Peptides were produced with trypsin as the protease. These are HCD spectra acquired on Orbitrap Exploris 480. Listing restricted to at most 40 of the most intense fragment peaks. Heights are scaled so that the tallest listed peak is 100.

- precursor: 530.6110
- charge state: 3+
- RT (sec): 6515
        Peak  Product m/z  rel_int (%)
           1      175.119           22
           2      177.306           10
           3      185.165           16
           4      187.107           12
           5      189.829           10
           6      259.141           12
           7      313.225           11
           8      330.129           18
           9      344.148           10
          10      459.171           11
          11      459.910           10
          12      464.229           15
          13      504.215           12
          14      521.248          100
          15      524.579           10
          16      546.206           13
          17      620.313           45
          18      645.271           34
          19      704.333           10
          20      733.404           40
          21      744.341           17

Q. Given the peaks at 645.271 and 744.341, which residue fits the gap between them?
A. Gap of 99.070 observed, consistent with residue mass 99.068 for valine (V).

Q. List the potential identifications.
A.
1. VSDIDDVILVGGMTR - 99%

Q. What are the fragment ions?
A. 175.119 is y1, 187.107 is b2, 259.141 is y2-NH3, 330.129 is internal DDV, 459.171 is internal DIDD, 464.229 is y4, 521.248 is y5, 620.313 is y6, 645.271 is b6, 733.404 is y7, 744.341 is b7

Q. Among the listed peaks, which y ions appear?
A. y1, y4, y5, y6 and y7.